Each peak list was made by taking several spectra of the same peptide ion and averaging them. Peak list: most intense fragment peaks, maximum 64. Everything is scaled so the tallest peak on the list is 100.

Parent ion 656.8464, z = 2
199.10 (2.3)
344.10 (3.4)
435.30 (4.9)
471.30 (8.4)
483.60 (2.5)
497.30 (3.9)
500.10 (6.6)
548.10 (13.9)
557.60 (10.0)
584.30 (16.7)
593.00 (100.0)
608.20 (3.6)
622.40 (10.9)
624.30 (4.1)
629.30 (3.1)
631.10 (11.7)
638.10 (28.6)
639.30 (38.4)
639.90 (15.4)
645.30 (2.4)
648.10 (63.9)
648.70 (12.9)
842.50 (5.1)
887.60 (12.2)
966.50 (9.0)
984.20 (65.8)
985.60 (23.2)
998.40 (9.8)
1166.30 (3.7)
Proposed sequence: KAEPASEERPAK [99%]
Chemical formula: C55H93N17O20 | Calculated monoisotopic mass: 1311.6783 Da | Bonds covered: 8 of 11 | Source protein: Protein gar2 (gar2, P41891) | Location: 240-251
Ion assignments: y8-18^2+ = 435.30, y4 = 471.30, b5 = 497.30, y10^2+ = 557.60, b6 = 584.30, y11^2+ = 593.00, precursor-18^2+ = 648.10, precursor-17^2+ = 648.70, b8 = 842.50, y8 = 887.60, y9-18 = 966.50, y9 = 984.20, b9 = 998.40

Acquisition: The sample under study is from Schizosaccharomyces pombe. Which fragmentation method? CID. Fragment masses are of low resolution, good to about 0.5 m/z.